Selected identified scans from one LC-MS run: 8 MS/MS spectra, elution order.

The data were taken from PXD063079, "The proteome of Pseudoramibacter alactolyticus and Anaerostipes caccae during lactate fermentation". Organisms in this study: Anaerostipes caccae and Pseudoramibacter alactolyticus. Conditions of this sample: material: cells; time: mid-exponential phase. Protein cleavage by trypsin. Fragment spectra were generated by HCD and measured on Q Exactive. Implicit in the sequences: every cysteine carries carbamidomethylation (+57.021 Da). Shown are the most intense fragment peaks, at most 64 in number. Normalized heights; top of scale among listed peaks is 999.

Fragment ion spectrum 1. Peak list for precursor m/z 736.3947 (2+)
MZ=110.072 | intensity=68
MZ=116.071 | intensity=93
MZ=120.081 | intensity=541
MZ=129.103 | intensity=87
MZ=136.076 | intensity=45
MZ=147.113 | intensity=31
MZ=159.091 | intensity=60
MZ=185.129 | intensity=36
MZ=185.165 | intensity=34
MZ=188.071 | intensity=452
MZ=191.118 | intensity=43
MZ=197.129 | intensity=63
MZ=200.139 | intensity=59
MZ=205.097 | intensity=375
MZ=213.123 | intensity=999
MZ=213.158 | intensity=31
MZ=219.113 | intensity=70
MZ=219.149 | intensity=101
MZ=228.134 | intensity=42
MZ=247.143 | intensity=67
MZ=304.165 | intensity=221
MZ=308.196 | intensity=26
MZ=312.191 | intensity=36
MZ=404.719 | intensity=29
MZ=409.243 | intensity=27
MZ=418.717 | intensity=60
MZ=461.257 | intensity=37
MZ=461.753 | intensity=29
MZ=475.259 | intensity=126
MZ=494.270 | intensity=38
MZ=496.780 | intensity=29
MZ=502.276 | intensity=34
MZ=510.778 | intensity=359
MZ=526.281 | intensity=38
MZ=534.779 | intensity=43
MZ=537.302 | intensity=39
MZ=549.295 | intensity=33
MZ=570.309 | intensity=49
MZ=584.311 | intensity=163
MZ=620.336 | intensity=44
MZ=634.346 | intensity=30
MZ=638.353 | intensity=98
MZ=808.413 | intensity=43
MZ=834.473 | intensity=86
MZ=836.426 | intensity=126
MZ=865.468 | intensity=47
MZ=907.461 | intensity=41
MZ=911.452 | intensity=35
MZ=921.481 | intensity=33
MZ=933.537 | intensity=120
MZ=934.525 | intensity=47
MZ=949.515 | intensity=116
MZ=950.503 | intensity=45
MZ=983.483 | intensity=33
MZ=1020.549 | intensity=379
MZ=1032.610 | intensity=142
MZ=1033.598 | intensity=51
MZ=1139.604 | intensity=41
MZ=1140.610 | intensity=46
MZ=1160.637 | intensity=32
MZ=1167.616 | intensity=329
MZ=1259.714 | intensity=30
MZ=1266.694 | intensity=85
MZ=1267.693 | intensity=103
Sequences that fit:
- KEHVGGEVLAFVW selected as M+1 (99%)
Molecular formula: C70H103N17O18
Share of listed intensity explained: 51%
Cleavages seen: 6 of 12
Matched peaks: {"immonium H": 110.072, "immonium F": 120.081, "immonium W": 159.091, "int(LA)": 185.129, "int(VL-CO)": 185.165, "int(AF-CO)": 191.118, "y1": 205.097, "int(VL)": 213.158, "int(AF)": 219.113, "int(FV-CO)": 219.149, "int(FV)": 247.143, "y2": 304.165, "b8^2": 418.717, "b9^2": 475.259, "b4": 494.270, "b10^2": 510.778, "b11^2": 584.311, "b8": 836.426, "b9": 949.515, "b10": 1020.549, "b11": 1167.616, "b12": 1266.694, "b12 isotope": 1267.693}

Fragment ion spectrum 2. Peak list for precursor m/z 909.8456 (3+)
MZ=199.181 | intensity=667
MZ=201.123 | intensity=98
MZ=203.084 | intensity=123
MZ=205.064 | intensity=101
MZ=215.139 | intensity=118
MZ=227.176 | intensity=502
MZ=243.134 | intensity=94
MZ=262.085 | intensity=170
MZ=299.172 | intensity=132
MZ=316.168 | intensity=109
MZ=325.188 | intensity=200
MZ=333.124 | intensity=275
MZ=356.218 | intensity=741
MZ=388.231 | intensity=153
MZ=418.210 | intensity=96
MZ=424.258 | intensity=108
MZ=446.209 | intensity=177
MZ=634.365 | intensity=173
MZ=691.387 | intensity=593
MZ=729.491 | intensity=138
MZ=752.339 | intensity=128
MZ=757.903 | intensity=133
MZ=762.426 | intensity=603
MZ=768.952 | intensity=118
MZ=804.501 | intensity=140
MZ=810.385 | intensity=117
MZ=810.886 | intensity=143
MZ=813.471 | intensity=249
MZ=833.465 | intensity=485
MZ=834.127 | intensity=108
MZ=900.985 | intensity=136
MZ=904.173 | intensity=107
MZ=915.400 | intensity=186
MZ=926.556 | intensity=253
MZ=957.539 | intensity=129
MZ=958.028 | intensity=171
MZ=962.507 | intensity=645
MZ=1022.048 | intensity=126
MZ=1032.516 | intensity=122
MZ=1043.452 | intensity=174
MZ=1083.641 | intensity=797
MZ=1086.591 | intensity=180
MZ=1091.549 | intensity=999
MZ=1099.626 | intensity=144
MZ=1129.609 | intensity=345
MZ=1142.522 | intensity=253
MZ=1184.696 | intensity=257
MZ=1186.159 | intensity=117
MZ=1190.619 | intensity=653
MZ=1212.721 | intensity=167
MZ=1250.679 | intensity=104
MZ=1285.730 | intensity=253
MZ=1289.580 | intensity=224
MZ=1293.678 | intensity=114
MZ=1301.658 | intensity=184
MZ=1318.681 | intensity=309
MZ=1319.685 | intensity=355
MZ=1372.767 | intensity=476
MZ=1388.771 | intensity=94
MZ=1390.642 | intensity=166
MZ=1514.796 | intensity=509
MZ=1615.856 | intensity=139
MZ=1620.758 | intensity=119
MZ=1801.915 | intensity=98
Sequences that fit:
- IIEISKEIGKTPVQVEEAAGFVVNR selected as M+1 (99%)
Molecular formula: C122H204N32O38
Share of listed intensity explained: 63%
Cleavages seen: 17 of 24
Matched peaks: {"a2": 199.181, "int(IS)": 201.123, "int(IE-CO)": 215.139, "b2": 227.176, "int(IE)": 243.134, "int(PVQ)": 325.188, "b3": 356.218, "y3": 388.231, "int(PVQV)": 424.258, "y5": 634.365, "y6": 691.387, "y14^2": 757.903, "y7": 762.426, "b14^2": 768.952, "b7": 813.471, "y8": 833.465, "y17^2": 900.985, "b8": 926.556, "y9": 962.507, "y19^2": 1022.048, "y10": 1091.549, "y21^2": 1129.609, "y22^2": 1186.159, "y11": 1190.619, "b11": 1212.721, "y23^2": 1250.679, "y12-NH3": 1301.658, "y12": 1318.681, "y12 isotope": 1319.685, "y14": 1514.796, "y15": 1615.856}

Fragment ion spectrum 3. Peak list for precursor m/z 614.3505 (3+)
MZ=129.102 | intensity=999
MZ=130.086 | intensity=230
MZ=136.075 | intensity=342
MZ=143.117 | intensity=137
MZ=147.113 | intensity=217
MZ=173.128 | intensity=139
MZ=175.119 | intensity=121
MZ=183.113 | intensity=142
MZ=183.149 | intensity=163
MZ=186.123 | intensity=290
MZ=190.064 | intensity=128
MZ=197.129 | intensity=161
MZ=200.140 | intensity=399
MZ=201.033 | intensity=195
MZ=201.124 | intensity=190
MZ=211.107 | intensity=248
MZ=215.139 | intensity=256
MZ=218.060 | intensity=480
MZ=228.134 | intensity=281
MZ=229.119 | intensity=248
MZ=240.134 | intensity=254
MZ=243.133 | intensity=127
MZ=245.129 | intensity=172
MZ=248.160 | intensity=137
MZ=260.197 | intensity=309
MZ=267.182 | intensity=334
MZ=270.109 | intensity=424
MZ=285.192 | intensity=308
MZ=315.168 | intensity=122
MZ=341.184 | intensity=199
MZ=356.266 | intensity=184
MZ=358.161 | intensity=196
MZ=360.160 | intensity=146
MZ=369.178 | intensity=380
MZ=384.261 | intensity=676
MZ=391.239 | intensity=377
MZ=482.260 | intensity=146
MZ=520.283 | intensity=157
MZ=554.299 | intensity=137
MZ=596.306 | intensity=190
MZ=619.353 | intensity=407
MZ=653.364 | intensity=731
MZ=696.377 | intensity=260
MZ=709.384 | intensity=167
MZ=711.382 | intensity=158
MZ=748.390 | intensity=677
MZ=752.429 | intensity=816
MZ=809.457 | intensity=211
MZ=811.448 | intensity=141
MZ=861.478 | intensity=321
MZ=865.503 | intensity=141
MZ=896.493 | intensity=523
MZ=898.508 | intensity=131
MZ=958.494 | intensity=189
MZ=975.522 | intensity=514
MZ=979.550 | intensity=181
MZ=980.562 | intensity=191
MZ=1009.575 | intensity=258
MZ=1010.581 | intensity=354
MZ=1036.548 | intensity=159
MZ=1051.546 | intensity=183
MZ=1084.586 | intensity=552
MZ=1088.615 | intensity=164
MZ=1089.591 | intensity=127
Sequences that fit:
- GKVVPGDVLNLEVEMIK selected as M+1 (99%)
Molecular formula: C82H142N20O25S
Share of listed intensity explained: 55%
Cleavages seen: 13 of 16
Matched peaks: {"y1-H2O": 129.102, "y1-NH3": 130.086, "y1": 147.113, "b2": 186.123, "y2": 260.197, "b3-H2O": 267.182, "int(PGD)": 270.109, "b3": 285.192, "a4": 356.266, "int(EVE)": 358.161, "int(VEM)": 360.160, "int(VPGD)": 369.178, "b4": 384.261, "y3": 391.239, "int(PGDVL)": 482.260, "y4": 520.283, "int(PGDVLN)": 596.306, "y5": 619.353, "b7": 653.364, "y6": 748.390, "b8": 752.429, "y7": 861.478, "b9": 865.503, "y8-NH3": 958.494, "y8": 975.522, "b10": 979.550, "b10 isotope": 980.562, "y9": 1088.615}

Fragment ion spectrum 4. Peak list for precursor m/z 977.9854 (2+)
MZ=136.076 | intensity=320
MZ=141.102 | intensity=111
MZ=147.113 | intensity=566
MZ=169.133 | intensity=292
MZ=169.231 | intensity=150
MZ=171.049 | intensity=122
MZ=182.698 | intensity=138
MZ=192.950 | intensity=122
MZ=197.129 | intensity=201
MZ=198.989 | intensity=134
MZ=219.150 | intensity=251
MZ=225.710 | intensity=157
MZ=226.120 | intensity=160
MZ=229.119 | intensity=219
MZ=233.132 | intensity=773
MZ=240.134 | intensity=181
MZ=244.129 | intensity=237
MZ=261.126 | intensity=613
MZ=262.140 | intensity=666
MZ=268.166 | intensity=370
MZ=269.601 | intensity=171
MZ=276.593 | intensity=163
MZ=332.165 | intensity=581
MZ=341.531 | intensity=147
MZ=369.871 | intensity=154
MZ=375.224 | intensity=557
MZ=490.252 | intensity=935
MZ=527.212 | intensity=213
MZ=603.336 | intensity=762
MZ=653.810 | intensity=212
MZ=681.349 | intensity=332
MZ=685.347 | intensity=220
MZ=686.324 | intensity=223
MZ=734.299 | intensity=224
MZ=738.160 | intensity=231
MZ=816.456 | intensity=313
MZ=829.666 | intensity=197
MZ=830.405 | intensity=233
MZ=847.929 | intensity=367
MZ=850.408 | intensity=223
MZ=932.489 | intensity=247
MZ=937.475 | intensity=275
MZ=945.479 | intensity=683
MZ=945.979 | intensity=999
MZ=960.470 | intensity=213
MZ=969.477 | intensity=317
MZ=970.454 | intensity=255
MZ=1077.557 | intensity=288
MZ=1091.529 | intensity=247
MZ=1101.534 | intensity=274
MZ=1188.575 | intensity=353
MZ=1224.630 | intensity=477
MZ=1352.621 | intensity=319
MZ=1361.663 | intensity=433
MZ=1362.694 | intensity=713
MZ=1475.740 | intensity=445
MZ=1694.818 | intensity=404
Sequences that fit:
- M[Oxidation]IAFNHFNFNVLDLDK selected as M+1 (90%)
- M[Oxidation]IAFN[Deamidated]HFNFNVLDLDK (10%)
The 1 Da shift has two readings: isotope or deamidation.
Molecular formula: C90H132N22O25S
Share of listed intensity explained: 52%
Cleavages seen: 12 of 15
Matched peaks for the first candidate: {"y1": 147.113, "b2-CH4SO": 197.129, "int(LD)": 229.119, "a2": 233.132, "y2-H2O": 244.129, "b2": 261.126, "y2": 262.140, "b3-CH4SO": 268.166, "b3": 332.165, "y3": 375.224, "y4": 490.252, "y5": 603.336, "y11^2": 681.349, "y7": 816.456, "precursor-CH4SO^2": 945.479, "precursor-CH4SO^2 isotope": 945.979, "y9": 1077.557, "y10": 1224.630, "y12": 1475.740}

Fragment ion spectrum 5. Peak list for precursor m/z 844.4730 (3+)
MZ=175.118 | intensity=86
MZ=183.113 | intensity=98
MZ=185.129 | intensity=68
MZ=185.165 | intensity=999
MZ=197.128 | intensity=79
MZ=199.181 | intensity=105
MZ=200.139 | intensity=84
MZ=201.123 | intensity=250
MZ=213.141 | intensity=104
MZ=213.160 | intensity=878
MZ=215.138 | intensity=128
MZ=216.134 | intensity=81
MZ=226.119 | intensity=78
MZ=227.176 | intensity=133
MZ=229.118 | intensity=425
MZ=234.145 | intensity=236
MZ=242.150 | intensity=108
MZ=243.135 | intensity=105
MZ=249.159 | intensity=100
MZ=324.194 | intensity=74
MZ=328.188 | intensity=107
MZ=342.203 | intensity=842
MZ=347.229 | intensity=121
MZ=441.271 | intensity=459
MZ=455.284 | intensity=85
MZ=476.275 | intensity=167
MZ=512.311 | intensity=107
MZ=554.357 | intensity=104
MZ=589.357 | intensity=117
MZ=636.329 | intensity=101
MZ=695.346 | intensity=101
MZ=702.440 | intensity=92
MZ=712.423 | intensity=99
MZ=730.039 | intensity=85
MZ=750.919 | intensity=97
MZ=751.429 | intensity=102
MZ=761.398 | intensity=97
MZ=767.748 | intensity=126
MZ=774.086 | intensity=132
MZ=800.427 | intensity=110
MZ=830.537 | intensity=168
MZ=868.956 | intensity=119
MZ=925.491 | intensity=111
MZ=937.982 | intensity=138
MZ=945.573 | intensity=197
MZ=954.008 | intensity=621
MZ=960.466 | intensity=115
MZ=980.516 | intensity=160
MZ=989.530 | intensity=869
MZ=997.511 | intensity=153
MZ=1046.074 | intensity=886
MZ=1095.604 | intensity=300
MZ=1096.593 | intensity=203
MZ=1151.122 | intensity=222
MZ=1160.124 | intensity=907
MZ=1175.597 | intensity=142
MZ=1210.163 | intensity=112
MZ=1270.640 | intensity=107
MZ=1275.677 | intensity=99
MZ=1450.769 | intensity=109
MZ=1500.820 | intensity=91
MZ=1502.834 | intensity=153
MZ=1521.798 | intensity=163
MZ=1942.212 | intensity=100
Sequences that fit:
- LVEVIAGINTPQETVDKIIEISK with a sodium ion in place of a proton (+21.982 Da) (unlocalised) (90%)
Matched peaks: {"int(TV-H2O)": 183.113, "int(IA)": 185.129, "a2": 185.165, "int(II-CO)": 199.181, "int(TV)": 201.123, "b2": 213.160, "int(IE-CO)": 215.138, "y2-H2O": 216.134, "int(PQ)": 226.119, "int(II)": 227.176, "int(VE)": 229.118, "y2": 234.145, "int(IAG)": 242.150, "int(IE)": 243.135, "b3-H2O": 324.194, "int(VEV)": 328.188, "b3": 342.203, "y3": 347.229, "b4": 441.271, "y4": 476.275, "b5": 554.357, "y5": 589.357, "y6": 702.440, "y7": 830.537, "y15^2": 868.956, "y16^2": 925.491, "y8": 945.573, "y17^2": 954.008, "y18-H2O^2": 980.516, "y18^2": 989.530, "y19^2": 1046.074, "y20^2": 1095.604, "y21-H2O^2": 1151.122, "y21^2": 1160.124}

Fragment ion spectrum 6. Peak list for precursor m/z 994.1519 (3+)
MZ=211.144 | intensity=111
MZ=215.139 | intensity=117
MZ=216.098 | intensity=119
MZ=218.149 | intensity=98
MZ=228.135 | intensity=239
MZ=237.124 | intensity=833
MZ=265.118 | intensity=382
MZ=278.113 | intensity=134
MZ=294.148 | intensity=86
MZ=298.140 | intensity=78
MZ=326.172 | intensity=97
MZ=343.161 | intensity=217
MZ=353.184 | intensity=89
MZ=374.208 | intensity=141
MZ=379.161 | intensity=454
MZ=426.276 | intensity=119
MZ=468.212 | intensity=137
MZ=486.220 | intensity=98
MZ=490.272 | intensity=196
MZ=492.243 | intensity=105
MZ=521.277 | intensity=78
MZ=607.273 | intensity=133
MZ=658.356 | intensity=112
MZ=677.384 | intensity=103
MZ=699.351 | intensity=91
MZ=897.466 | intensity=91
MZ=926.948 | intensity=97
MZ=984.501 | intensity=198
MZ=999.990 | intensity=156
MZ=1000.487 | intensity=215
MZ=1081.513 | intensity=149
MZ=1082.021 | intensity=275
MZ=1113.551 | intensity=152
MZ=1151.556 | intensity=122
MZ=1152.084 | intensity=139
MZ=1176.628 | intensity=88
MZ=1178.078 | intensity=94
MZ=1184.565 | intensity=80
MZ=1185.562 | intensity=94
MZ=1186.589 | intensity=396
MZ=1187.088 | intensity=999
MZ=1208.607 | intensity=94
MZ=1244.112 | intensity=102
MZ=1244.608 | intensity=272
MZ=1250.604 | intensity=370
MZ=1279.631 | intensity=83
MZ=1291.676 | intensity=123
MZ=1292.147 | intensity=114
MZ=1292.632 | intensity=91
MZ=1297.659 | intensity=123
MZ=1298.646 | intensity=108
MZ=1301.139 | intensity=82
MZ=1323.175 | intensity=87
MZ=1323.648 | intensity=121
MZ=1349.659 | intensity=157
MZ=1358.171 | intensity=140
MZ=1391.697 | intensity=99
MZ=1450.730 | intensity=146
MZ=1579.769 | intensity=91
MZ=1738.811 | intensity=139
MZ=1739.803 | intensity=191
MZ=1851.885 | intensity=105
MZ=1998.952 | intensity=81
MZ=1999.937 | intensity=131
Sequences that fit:
- TYNLDPLYFLCQTVHESGYGTSTLAK selected as M+2 (98%)
Molecular formula: C134H200N32O43S
Share of listed intensity explained: 71%
Cleavages seen: 16 of 25
Matched peaks: {"int(PL)": 211.144, "int(TL)": 215.139, "y2": 218.149, "int(NL)": 228.135, "a2": 237.124, "b2": 265.118, "int(YN)": 278.113, "int(LDP)": 326.172, "int(NLD)": 343.161, "int(PLY)": 374.208, "b3": 379.161, "b4": 492.243, "int(PLYF)": 521.277, "b5": 607.273, "y7": 677.384, "y9": 897.466, "y10": 984.501, "y18^2": 999.990, "y18^2 isotope": 1000.487, "y19^2": 1081.513, "y19^2 isotope": 1082.021, "y11": 1113.551, "y21-NH3^2": 1178.078, "y21^2": 1186.589, "y21^2 isotope": 1187.088, "y22^2": 1244.112, "y22^2 isotope": 1244.608, "y12": 1250.604, "y23-NH3^2": 1292.147, "y13": 1349.659, "y14": 1450.730, "y16": 1738.811, "y16 isotope": 1739.803, "y17": 1851.885, "y18": 1998.952}

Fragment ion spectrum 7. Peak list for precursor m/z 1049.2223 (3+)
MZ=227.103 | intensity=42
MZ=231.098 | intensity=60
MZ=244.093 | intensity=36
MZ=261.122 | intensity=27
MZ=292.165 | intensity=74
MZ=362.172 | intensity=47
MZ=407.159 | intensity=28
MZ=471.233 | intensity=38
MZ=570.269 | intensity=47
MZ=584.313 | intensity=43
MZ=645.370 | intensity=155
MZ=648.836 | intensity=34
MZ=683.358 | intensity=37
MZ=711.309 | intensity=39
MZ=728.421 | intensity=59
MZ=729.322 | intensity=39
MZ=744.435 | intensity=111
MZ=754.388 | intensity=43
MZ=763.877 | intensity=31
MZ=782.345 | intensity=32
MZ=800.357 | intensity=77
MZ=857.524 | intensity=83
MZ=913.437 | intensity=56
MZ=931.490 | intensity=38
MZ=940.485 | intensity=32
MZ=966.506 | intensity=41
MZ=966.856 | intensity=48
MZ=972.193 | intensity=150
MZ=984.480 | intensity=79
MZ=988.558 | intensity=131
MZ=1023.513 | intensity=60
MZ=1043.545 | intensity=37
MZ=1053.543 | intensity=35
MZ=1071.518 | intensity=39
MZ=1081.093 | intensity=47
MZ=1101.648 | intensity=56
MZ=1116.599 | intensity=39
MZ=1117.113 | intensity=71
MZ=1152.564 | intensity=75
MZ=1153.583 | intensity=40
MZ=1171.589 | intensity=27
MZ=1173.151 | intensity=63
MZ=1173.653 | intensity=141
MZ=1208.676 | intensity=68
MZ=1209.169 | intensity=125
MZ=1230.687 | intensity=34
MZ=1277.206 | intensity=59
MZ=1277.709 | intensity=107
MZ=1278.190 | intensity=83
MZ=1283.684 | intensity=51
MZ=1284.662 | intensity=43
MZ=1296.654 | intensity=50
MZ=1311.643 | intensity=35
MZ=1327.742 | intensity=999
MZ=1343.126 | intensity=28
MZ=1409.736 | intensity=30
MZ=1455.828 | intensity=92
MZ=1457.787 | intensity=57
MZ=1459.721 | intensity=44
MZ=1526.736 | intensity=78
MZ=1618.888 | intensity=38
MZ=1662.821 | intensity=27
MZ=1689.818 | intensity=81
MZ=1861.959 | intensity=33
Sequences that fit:
- TEPYTHALASVINEYKPEIMLVGATAIGR selected as M+1 (99%)
Molecular formula: C141H226N36O43S
Share of listed intensity explained: 81%
Cleavages seen: 17 of 28
Matched peaks: {"int(EP)": 227.103, "b2": 231.098, "int(NE)": 244.093, "int(PY)": 261.122, "int(YK)": 292.165, "int(PYT)": 362.172, "int(NEY)": 407.159, "int(PYTHA)": 570.269, "int(PEIML)": 584.313, "y7": 645.370, "b6-H2O": 711.309, "y14^2": 728.421, "b6": 729.322, "y8": 744.435, "b14^2": 763.877, "b7-H2O": 782.345, "b7": 800.357, "y9": 857.524, "b8": 913.437, "y17^2": 931.490, "y27^3": 972.193, "b9": 984.480, "y10": 988.558, "b10": 1071.518, "y20^2": 1081.093, "y11": 1101.648, "y21^2": 1116.599, "b11-H2O": 1152.564, "y22^2": 1173.151, "y22^2 isotope": 1173.653, "y23^2": 1208.676, "y23^2 isotope": 1209.169, "y12": 1230.687, "y24^2": 1277.206, "y24^2 isotope": 1277.709, "b12": 1283.684, "y13": 1327.742, "y14": 1455.828, "y27^2": 1457.787, "b14": 1526.736, "y15": 1618.888, "b15": 1689.818, "y17": 1861.959}

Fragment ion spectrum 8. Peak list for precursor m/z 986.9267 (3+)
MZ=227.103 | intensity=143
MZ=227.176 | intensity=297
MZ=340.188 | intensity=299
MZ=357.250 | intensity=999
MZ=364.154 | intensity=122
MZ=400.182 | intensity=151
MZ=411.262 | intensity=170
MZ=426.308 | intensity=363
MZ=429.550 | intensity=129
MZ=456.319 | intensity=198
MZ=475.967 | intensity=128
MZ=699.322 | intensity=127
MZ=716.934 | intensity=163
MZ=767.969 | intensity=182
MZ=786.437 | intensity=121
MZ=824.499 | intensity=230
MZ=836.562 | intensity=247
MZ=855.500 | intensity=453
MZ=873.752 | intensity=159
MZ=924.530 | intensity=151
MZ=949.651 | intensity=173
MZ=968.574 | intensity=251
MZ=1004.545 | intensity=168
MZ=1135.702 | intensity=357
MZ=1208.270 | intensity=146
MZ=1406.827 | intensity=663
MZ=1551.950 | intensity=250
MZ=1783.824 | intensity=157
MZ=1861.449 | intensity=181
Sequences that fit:
- KLAIPSLLLGEITTTPELVLGNEVVPLK selected as M+1 (90%)
Molecular formula: C137H237N31O40
Share of listed intensity explained: 75%
Cleavages seen: 9 of 27
Matched peaks: {"int(PE)": 227.103, "int(LL)": 227.176, "int(PEL)": 340.188, "y3": 357.250, "int(GNEV)": 400.182, "int(IPSL)": 411.262, "b4": 426.308, "y4": 456.319, "b14-H2O^2": 716.934, "b15-NH3^2": 767.969, "b8": 836.562, "y8": 855.500, "b9": 949.651, "y9": 968.574, "b11": 1135.702, "y13": 1406.827, "b15": 1551.950}